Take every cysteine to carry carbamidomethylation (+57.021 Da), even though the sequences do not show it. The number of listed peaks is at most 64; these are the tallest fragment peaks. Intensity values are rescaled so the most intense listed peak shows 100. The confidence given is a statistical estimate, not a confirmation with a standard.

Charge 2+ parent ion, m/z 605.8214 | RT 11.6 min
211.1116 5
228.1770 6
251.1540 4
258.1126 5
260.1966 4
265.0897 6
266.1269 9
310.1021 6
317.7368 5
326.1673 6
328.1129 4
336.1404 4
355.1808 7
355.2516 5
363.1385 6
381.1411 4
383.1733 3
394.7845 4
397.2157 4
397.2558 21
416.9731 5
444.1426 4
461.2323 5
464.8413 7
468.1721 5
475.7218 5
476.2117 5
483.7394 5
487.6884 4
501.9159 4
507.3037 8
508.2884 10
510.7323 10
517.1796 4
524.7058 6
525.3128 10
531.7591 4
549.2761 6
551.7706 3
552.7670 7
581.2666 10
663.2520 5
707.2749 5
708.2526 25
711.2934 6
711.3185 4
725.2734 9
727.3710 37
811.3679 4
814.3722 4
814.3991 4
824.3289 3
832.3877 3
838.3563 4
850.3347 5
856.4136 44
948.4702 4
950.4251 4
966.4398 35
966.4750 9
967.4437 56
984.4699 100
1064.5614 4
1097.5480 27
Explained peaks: 260.1966 -> y2 | 397.2558 -> y3 | 525.3128 -> y4 | 727.3710 -> y6 | 856.4136 -> y7 | 984.4699 -> y8 | 1097.5480 -> y9 | 549.2761 -> y9 2+ | 814.3991 -> b7 | 507.3037 -> y4-H2O | 508.2884 -> y4-NH3 | 355.1808 -> y6-H2O 2+ | 967.4437 -> y8-NH3 | 483.7394 -> y8-H2O 2+
Peptide call: LIQESDQHLK
ID confidence: confident
Next best: none
Mods: none
Molecular formula: C52H87N15O18
Calculated mass: 1209.6354 Da
Mass error: -5.9 ppm
Matched intensity: 52%
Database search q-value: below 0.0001
Taxon: Bos taurus
Observed mass: 1209.628 Da
Order taken from the database: S5-D6, L9-K10

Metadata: The sample was taken from Bos taurus. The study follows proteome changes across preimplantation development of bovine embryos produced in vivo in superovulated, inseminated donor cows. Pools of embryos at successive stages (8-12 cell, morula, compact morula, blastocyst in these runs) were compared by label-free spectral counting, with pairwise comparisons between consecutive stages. The protein sample was treated with trypsin for digestion. Mass spectrometer used: timsTOF Pro.